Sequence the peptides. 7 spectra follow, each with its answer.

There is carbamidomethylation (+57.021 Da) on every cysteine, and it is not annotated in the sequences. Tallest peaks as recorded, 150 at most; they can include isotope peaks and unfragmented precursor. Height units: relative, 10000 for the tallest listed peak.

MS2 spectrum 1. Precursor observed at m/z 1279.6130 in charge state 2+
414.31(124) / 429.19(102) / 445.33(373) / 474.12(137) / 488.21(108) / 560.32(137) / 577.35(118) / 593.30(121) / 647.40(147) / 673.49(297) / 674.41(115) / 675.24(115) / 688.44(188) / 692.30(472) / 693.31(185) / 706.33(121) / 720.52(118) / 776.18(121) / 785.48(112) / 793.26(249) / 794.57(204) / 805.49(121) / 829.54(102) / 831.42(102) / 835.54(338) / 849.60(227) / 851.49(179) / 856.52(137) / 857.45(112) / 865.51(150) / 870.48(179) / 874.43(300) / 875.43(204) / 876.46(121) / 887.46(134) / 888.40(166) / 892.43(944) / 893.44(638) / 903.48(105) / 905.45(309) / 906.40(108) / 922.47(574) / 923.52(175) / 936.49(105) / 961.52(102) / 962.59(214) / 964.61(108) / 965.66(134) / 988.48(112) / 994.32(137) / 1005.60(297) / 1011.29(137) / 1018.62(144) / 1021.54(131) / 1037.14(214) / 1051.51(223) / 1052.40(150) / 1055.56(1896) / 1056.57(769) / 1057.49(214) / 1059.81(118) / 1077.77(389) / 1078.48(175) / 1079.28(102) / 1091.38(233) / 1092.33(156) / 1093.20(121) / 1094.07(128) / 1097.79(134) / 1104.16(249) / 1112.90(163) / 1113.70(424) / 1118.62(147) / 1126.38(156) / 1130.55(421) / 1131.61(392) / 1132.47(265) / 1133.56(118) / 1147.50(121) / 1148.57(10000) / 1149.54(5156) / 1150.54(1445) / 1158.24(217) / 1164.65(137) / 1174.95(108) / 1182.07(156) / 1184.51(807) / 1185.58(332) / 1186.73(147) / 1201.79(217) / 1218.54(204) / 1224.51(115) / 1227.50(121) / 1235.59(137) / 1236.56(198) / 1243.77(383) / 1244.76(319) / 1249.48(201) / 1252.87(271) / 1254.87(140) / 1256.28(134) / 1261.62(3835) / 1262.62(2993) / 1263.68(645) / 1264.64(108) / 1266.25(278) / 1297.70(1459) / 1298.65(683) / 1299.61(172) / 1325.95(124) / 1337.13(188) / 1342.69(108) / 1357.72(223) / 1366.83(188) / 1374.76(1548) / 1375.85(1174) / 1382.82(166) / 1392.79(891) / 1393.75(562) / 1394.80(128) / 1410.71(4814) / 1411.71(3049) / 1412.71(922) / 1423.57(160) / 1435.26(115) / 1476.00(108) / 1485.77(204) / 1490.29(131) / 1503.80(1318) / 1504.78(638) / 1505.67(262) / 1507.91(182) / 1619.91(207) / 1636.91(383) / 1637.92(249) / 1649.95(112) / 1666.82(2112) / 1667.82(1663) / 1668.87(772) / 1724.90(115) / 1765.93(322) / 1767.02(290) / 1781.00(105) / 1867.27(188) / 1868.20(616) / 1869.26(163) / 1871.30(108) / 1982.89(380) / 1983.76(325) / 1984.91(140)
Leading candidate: WFDKDTVYEILPESFQDSNPK
Match probability: 0.99
Alternatives: none found
Error: +4.0 ppm | Precursor neutral mass: 2557.211 Da
Peak assignments: 445.33 -> y4 | 835.54 -> y7 | 922.47 -> y8 | 1051.51 -> y9 | 1148.57 -> y10 | 1261.62 -> y11 | 1374.76 -> y12 | 1503.80 -> y13 | 1666.82 -> y14 | 1765.93 -> y15 | 692.30 -> b5 | 793.26 -> b6 | 892.43 -> b7 | 1055.56 -> b8 | 1184.51 -> b9 | 1297.70 -> b10 | 1410.71 -> b11 | 1636.91 -> b13 | 905.45 -> y8-NH3 | 1130.55 -> y10-H2O | 1243.77 -> y11-H2O | 1357.72 -> y12-NH3 | 1485.77 -> y13-H2O | 874.43 -> b7-H2O | 1392.79 -> b11-H2O | 1619.91 -> b13-NH3 | 693.31 -> b5 isotope | 893.44 -> b7 isotope | 906.40 -> y8-NH3 isotope | 923.52 -> y8 isotope | 1052.40 -> y9 isotope | 1056.57 -> b8 isotope | 1149.54 -> y10 isotope | 1185.58 -> b9 isotope | 1244.76 -> y11-H2O isotope | 1262.62 -> y11 isotope | 1298.65 -> b10 isotope | 1375.85 -> y12 isotope | 1411.71 -> b11 isotope | 1504.78 -> y13 isotope | 1637.92 -> b13 isotope | 1667.82 -> y14 isotope | 1767.02 -> y15 isotope

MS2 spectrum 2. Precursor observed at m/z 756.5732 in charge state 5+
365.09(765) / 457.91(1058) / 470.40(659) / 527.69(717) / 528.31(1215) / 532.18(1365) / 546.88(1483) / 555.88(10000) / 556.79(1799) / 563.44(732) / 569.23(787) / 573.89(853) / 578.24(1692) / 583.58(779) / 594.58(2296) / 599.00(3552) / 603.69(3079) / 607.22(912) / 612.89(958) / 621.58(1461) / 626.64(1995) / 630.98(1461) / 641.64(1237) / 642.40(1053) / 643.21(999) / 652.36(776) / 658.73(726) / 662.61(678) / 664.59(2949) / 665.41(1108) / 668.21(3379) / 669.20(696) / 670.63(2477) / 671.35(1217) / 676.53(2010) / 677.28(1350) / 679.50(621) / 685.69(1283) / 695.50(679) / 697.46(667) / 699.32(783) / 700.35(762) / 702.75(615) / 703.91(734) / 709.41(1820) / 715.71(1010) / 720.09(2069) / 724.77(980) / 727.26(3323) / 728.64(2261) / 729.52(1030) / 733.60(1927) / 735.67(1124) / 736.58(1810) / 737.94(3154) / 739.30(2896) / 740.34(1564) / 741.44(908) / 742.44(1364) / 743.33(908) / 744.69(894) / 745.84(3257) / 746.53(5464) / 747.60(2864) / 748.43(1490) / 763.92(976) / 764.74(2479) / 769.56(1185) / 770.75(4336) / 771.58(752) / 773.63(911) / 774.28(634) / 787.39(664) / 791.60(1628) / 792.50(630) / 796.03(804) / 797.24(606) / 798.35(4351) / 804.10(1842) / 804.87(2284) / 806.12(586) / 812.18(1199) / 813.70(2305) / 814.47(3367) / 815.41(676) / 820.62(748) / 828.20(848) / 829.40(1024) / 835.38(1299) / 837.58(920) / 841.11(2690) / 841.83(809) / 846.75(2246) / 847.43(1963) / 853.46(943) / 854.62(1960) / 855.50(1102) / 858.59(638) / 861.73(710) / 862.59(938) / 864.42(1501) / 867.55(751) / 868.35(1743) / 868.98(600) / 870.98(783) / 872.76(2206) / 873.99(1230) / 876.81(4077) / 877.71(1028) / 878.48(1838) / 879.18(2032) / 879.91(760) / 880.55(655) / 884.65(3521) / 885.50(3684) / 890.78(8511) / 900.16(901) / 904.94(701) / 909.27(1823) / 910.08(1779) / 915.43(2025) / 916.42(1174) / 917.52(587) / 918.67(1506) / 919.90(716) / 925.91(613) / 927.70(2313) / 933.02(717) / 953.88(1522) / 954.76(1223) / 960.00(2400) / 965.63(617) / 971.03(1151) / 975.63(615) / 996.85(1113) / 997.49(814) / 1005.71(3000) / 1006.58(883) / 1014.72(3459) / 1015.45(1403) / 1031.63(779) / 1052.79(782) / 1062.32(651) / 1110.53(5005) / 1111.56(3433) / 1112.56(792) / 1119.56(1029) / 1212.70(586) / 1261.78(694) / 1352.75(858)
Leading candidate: QMPVHYGSQDLHFVTISSPLATQMPQASGAAYAFK
Match probability: 0.99
Alternatives: none found
Error: +0.3 ppm | Precursor neutral mass: 3777.830 Da
Peak assignments: 365.09 -> y3 | 528.31 -> y4 | 727.26 -> y7 | 814.47 -> y8 | 885.50 -> y9 | 1110.53 -> y11 | 555.88 -> y11^2 | 876.81 -> y17^2 | 927.70 -> b16^2 | 971.03 -> b17^2 | 1014.72 -> b18^2 | 1119.56 -> b20^2 | 890.78 -> b24^3 | 652.36 -> y6-H2O | 1005.71 -> b18-H2O^2 | 709.41 -> y7-H2O or b19^3 | 770.75 -> b21^3 or b13^2 | 815.41 -> y8 isotope | 1111.56 -> y11 isotope

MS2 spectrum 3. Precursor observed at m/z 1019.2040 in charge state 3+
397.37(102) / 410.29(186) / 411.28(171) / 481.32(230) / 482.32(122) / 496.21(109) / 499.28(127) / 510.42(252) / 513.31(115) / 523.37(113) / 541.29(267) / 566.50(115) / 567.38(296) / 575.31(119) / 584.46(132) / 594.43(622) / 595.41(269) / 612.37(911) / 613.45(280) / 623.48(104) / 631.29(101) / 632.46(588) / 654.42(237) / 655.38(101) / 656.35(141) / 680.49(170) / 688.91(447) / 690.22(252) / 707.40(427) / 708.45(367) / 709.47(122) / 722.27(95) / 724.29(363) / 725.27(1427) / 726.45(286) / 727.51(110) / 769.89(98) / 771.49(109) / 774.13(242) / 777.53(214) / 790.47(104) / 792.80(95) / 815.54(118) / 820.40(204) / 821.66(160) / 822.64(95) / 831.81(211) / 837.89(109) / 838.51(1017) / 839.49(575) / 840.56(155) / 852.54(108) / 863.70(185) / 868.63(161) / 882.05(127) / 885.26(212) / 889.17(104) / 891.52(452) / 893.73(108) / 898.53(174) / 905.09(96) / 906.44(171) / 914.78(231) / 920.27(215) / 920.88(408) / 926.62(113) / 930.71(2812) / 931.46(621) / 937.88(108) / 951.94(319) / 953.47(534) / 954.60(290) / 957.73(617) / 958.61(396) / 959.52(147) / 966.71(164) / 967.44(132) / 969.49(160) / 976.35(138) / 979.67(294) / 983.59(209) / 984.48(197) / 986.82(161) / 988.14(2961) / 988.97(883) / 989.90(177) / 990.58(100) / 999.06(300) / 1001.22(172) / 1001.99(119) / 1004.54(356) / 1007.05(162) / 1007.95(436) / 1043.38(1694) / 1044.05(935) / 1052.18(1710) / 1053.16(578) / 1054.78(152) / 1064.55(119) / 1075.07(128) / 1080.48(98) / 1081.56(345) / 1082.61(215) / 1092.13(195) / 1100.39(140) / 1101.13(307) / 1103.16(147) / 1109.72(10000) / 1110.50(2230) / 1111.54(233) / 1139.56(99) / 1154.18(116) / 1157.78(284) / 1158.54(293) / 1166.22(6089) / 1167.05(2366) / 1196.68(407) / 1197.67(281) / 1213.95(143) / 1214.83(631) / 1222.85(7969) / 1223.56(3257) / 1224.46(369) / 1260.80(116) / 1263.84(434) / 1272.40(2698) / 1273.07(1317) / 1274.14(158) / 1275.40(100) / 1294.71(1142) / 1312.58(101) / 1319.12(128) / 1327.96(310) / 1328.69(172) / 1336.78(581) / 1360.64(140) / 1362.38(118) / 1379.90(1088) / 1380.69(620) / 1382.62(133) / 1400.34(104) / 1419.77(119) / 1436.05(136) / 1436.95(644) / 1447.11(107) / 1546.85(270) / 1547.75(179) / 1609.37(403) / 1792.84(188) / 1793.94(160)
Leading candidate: AILSQVLLDQDPTDVALNQDEFNQLKK
Match probability: 0.99
Alternatives: none found
Error: +0.9 ppm | Precursor neutral mass: 3054.590 Da
Peak assignments: 777.53 -> y6 | 632.46 -> y10^2 | 1546.85 -> y13 | 774.13 -> y13^2 | 930.71 -> y16^2 | 988.14 -> y17^2 | 1052.18 -> y18^2 | 1109.72 -> y19^2 | 1166.22 -> y20^2 | 1222.85 -> y21^2 | 1272.40 -> y22^2 | 1379.90 -> y24^2 | 612.37 -> b6 | 725.27 -> b7 | 838.51 -> b8 | 953.47 -> b9 | 1081.56 -> b10 | 1196.68 -> b11 | 1004.54 -> y8-NH3 | 594.43 -> b6-H2O | 707.40 -> b7-H2O | 1043.38 -> y18-H2O^2 or y18-NH3^2 | 613.45 -> b6 isotope | 726.45 -> b7 isotope | 839.49 -> b8 isotope | 954.60 -> b9 isotope | 1082.61 -> b10 isotope | 1197.67 -> b11 isotope | 1547.75 -> y13 isotope

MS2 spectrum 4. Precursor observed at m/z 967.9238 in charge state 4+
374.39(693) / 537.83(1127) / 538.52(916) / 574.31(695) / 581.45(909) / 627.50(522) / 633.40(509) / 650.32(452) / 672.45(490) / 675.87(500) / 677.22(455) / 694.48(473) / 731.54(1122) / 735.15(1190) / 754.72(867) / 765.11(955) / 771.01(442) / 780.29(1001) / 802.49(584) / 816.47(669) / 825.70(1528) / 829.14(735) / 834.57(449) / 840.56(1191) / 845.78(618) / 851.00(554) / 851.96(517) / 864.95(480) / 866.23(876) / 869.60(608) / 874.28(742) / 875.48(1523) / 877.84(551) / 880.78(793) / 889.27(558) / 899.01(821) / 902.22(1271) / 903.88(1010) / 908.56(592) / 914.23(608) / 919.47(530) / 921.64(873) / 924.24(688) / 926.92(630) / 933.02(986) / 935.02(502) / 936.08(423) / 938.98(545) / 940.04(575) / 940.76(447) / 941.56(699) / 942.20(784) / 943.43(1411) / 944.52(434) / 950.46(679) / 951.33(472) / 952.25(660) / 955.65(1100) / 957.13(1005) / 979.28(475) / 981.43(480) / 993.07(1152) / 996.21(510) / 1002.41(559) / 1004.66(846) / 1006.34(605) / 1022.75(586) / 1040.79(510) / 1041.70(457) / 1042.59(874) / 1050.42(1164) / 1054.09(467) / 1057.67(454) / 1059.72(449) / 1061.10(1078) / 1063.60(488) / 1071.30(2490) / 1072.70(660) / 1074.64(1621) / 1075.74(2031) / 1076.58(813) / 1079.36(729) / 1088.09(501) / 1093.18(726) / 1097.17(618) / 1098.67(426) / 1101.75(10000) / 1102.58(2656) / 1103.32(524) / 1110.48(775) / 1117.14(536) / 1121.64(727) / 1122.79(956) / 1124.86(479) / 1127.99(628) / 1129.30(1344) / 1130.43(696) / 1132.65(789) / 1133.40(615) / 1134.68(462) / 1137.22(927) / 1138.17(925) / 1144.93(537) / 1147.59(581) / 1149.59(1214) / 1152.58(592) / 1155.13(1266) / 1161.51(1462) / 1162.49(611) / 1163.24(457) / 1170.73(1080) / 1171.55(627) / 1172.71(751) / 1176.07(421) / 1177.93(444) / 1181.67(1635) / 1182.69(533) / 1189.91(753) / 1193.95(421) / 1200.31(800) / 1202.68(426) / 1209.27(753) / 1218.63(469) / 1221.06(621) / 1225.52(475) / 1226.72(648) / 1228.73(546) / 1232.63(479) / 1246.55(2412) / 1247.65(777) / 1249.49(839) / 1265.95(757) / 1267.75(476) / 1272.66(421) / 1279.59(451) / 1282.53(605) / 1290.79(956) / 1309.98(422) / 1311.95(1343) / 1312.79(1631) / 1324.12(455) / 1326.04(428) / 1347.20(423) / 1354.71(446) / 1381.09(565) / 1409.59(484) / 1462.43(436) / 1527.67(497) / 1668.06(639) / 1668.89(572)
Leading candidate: IDDIYGDQNLVCTCPPMEMYYESPFVDELAQR
Match probability: 0.90
Alternatives: none found
Error: -3.0 ppm | Precursor neutral mass: 3867.666 Da
Peak assignments: 731.54 -> y6 | 1074.64 -> y9 | 537.83 -> y9^2 | 1161.51 -> y10 | 581.45 -> y10^2 | 1290.79 -> y11 | 1004.66 -> y16^2 | 1101.75 -> y18^2 | 1181.67 -> y19^2 | 1311.95 -> y21^2 | 1147.59 -> b10 | 1246.55 -> b11 | 1162.49 -> y10 isotope | 1247.65 -> b11 isotope

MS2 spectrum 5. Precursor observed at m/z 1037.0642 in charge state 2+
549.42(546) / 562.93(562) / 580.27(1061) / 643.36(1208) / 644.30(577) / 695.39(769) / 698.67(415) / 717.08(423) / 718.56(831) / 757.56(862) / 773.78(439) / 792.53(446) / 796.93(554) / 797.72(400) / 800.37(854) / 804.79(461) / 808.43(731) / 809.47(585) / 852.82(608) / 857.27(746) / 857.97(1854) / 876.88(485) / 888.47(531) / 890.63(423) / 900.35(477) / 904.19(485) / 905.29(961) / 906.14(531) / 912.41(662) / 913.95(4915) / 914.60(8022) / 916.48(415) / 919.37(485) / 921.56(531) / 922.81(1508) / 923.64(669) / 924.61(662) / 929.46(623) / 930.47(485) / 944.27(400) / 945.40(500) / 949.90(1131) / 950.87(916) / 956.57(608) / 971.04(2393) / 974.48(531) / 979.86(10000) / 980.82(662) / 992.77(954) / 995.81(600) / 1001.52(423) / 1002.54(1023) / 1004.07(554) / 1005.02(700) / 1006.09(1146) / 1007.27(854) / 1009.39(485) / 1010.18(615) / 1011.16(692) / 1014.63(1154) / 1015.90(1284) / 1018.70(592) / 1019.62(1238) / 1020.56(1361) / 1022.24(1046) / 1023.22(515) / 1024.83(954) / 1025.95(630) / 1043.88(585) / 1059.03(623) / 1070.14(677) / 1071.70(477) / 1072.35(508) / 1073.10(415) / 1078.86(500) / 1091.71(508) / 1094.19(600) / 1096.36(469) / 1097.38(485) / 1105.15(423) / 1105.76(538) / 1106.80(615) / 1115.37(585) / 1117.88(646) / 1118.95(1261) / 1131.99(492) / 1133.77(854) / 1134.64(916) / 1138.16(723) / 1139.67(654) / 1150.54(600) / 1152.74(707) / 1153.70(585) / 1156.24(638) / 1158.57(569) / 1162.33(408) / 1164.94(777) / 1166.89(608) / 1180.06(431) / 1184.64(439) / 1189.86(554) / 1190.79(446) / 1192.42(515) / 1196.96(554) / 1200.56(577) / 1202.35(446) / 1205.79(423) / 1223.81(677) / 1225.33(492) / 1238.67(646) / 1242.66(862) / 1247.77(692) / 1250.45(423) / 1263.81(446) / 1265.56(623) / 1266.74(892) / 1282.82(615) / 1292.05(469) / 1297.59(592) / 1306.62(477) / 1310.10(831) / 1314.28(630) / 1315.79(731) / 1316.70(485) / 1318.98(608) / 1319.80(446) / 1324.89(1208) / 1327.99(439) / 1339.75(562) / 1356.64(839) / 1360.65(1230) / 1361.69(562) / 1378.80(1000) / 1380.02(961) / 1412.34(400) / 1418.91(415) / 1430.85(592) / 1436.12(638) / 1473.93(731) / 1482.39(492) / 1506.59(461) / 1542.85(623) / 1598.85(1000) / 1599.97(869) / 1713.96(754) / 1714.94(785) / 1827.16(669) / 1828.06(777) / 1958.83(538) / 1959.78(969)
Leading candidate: LLSLSEPIADLLLGYDLMP
Match probability: 0.90
Alternatives: none found
Error: +1.1 ppm | Precursor neutral mass: 2072.114 Da
Peak assignments: 695.39 -> y6 | 808.43 -> y7 | 921.56 -> y8 | 1430.85 -> y13 | 1959.78 -> y18 | 643.36 -> b6 | 1152.74 -> b11 | 1265.56 -> b12 | 1378.80 -> b13 | 1598.85 -> b15 | 1713.96 -> b16 | 1134.64 -> b11-H2O | 1247.77 -> b12-H2O | 1360.65 -> b13-H2O | 644.30 -> b6 isotope | 1153.70 -> b11 isotope | 1361.69 -> b13-H2O isotope | 1599.97 -> b15 isotope | 1714.94 -> b16 isotope

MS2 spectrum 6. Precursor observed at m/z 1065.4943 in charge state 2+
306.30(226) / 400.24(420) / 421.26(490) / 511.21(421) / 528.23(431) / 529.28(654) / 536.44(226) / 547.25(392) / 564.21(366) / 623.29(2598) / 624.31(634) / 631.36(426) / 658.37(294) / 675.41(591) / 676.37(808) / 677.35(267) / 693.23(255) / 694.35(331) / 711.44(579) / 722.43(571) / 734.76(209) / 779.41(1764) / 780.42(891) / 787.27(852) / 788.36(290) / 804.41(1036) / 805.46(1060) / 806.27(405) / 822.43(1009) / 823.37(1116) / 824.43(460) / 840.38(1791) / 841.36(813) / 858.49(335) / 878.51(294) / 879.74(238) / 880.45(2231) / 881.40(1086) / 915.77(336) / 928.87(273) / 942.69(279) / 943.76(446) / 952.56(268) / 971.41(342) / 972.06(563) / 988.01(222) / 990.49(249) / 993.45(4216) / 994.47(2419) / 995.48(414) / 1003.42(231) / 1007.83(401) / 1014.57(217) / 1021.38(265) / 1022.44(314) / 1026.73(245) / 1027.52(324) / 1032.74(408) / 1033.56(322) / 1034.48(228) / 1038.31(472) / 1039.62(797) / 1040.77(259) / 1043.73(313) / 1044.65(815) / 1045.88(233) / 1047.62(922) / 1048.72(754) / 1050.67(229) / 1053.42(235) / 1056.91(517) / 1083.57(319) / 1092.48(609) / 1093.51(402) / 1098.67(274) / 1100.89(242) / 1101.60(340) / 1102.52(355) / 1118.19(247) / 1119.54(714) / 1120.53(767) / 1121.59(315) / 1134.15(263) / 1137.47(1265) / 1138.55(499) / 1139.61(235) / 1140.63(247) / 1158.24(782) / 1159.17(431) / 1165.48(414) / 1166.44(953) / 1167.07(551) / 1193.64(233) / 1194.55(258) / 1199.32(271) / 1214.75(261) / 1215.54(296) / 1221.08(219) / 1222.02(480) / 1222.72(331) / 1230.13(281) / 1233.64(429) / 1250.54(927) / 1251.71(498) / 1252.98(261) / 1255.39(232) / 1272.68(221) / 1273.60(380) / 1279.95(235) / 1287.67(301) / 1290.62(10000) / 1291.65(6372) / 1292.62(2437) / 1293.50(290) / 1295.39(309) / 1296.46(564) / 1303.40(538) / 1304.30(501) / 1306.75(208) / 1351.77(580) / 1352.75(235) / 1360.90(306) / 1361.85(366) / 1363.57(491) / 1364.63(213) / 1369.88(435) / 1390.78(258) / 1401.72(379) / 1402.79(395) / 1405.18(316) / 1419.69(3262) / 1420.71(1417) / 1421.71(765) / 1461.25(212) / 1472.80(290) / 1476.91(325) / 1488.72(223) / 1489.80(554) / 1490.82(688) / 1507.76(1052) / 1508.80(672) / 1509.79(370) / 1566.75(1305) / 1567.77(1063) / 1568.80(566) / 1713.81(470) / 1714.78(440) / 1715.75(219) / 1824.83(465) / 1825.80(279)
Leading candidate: STGGNFFEPTVLTGVSDDMR
Match probability: 0.99
Alternatives: none found
Error: +0.2 ppm | From protein: Succinate-semialdehyde dehydrogenase, mitochondrial (CGI_10008392, K1PV02) | Location: 581-600 | Precursor neutral mass: 2128.974 Da
Peak assignments: 306.30 -> y2 | 421.26 -> y3 | 623.29 -> y5 | 722.43 -> y6 | 779.41 -> y7 | 880.45 -> y8 | 993.45 -> y9 | 1092.48 -> y10 | 1193.64 -> y11 | 1290.62 -> y12 | 1419.69 -> y13 | 1566.75 -> y14 | 1713.81 -> y15 | 564.21 -> b6 | 711.44 -> b7 | 840.38 -> b8 | 1137.47 -> b11 | 1250.54 -> b12 | 1351.77 -> b13 | 1507.76 -> b15 | 1824.83 -> b18 | 1272.68 -> y12-H2O | 1273.60 -> y12-NH3 | 1401.72 -> y13-H2O | 400.24 -> b5-NH3 | 547.25 -> b6-NH3 | 693.23 -> b7-H2O | 694.35 -> b7-NH3 | 822.43 -> b8-H2O | 823.37 -> b8-NH3 | 1021.38 -> b10-NH3 | 1119.54 -> b11-H2O | 1120.53 -> b11-NH3 | 1233.64 -> b12-NH3 | 1489.80 -> b15-H2O | 1490.82 -> b15-NH3 | 624.31 -> y5 isotope | 780.42 -> y7 isotope | 824.43 -> b8-NH3 isotope | 841.36 -> b8 isotope | 881.40 -> y8 isotope | 994.47 -> y9 isotope | 1093.51 -> y10 isotope | 1121.59 -> b11-NH3 isotope | 1138.55 -> b11 isotope | 1251.71 -> b12 isotope | 1291.65 -> y12 isotope | 1352.75 -> b13 isotope | 1420.71 -> y13 isotope | 1508.80 -> b15 isotope | 1567.77 -> y14 isotope | 1714.78 -> y15 isotope | 1825.80 -> b18 isotope

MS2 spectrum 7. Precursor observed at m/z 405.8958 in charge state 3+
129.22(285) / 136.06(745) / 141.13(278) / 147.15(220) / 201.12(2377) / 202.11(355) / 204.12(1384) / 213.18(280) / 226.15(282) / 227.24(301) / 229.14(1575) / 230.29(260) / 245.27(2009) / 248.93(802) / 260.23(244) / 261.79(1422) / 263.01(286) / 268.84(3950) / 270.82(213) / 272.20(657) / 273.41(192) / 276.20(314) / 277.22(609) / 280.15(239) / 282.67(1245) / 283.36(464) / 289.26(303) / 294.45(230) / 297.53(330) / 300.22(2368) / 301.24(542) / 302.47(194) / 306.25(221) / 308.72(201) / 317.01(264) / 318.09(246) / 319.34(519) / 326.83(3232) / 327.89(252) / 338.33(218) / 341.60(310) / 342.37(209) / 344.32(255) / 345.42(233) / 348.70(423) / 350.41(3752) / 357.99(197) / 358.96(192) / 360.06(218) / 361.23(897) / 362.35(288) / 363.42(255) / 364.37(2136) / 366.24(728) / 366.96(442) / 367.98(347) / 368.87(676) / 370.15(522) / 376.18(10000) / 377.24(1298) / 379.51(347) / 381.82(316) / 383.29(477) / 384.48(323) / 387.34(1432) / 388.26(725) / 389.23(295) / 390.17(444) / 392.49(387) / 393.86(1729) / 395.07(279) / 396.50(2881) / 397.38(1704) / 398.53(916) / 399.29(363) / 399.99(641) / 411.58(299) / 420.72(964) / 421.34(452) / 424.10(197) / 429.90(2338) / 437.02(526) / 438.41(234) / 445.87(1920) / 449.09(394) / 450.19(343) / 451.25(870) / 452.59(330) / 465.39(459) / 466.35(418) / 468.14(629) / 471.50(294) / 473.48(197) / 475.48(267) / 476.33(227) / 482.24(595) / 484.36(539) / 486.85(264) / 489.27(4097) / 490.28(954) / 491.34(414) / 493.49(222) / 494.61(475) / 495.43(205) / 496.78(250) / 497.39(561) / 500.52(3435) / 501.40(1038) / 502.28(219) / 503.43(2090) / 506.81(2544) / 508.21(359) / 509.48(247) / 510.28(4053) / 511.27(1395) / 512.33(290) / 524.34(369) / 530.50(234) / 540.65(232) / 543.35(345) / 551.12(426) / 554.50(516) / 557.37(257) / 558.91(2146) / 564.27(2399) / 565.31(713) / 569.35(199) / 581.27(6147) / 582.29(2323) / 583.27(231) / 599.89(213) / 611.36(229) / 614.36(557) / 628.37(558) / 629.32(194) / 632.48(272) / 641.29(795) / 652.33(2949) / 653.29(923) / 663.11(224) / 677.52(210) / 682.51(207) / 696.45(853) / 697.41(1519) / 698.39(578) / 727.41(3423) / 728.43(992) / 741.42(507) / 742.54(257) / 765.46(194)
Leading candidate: VTHLIYIGDGK
Match probability: 0.99
Alternatives: none found
Error: -0.3 ppm | Precursor neutral mass: 1214.666 Da
Peak assignments: 147.15 -> y1 | 204.12 -> y2 | 376.18 -> y4 | 489.27 -> y5 | 245.27 -> y5^2 | 652.33 -> y6 | 326.83 -> y6^2 | 765.46 -> y7 | 558.91 -> y10^2 | 201.12 -> b2 | 451.25 -> b4 | 564.27 -> b5 | 282.67 -> b5^2 | 727.41 -> b6 | 364.37 -> b6^2 | 420.72 -> b7^2 | 506.81 -> b9^2 | 136.06 -> immonium Y | 377.24 -> y4 isotope | 490.28 -> y5 isotope | 565.31 -> b5 isotope | 653.29 -> y6 isotope | 728.43 -> b6 isotope

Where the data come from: Species: Magallana gigas. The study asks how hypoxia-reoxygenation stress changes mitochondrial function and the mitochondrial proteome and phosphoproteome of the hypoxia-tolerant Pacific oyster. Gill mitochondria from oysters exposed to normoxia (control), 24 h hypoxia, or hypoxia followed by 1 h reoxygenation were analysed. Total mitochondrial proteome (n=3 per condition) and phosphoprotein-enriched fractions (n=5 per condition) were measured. Enzyme: trypsin. Expect fragment mass errors of up to 0.5 m/z.